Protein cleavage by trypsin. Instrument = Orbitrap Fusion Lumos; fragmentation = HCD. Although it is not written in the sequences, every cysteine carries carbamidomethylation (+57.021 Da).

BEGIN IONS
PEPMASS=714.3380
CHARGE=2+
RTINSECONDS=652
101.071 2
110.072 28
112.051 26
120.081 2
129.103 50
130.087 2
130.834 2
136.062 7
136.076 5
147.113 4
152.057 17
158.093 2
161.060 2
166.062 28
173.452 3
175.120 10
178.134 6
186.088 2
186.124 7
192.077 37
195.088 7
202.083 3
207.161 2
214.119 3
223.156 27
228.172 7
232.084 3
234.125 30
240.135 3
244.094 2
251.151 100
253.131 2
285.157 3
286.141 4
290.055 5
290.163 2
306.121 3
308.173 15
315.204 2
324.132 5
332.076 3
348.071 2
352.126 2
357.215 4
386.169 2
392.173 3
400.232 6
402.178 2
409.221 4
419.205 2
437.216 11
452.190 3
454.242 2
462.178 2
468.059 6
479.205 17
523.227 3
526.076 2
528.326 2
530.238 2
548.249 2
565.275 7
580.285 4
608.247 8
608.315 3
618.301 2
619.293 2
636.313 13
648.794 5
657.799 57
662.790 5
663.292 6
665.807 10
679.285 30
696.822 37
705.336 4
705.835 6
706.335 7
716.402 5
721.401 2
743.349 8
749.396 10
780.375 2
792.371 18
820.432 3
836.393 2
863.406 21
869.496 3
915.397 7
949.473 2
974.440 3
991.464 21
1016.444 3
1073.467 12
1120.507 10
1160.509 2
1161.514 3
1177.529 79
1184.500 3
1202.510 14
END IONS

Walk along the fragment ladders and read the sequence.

Since the precursor at m/z 714.3380 has charge 2+, its neutral mass is 1426.661 Da.

Series: y; read from: C-terminus; start: water plus a proton (19.018):
y1 175.120: +156.102 = R
y3 392.173: +217.053 = a gap consistent with C(+57.02) + G
y4 479.205: +87.032 = S
y5 608.247: +129.042 = E
y6 679.285: +71.038 = A
y7 792.371: +113.086 = L/I
y8 863.406: +71.035 = A
y9 991.464: +128.058 = Q
y10 1120.507: +129.043 = E
y11 1177.529: +57.022 = G
Step from the last y ion to MH+: 250.14 = a gap consistent with H + L/I

b ions read from the N-terminal end; the starting point is a proton (1.007):
b2 251.151: +250.144 = a gap consistent with H + L/I
b3 308.173: +57.022 = G
b4 437.216: +129.043 = E
b5 565.275: +128.059 = Q
b6 636.313: +71.038 = A
b7 749.396: +113.083 = L/I
b8 820.432: +71.036 = A
b9 949.473: +129.041 = E

Sequence with mass gaps: (250.144 Da)GEQALAES(217.053 Da)R. Leu and Ile weigh the same, so both are written L.

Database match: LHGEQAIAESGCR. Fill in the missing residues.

250.144 Da is LH, whose residues add up to 250.143.
217.053 Da is GC(+57.02), whose residues add up to 217.052.
The whole peptide comes to 1426.662 Da, against 1426.661 measured.

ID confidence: very strong
Annotated peaks: 101.071 [imm Q], 110.072 [imm H], 158.093 [y1-NH3], 175.120 [y1], 195.088 [internal HG], 223.156 [a2], 251.151 [b2], 290.163 [b3-H2O], 306.121 [internal HGE-H2O], 308.173 [b3], 324.132 [internal HGE], 386.169 [internal GEQA], 392.173 [y3], 409.221 [a4], 419.205 [b4-H2O], 437.216 [b4], 452.190 [internal HGEQ], 462.178 [y4-NH3], 479.205 [y4], 548.249 [b5-NH3], 565.275 [b5], 608.247 [y5], 608.315 [a6], 618.301 [b6-H2O], 636.313 [b6], 648.794 [y12-H2O++], 657.799 [y12++], 679.285 [y6], 705.336 [p-H2O++], 705.835 [p-H2O++ isotope], 706.335 [p-H2O++ 2nd isotope], 721.401 [a7], 749.396 [b7], 792.371 [y7], 820.432 [b8], 863.406 [y8], 949.473 [b9], 974.440 [y9-NH3], 991.464 [y9], 1120.507 [y10], 1160.509 [y11-NH3], 1161.514 [y11-NH3 isotope], 1177.529 [y11]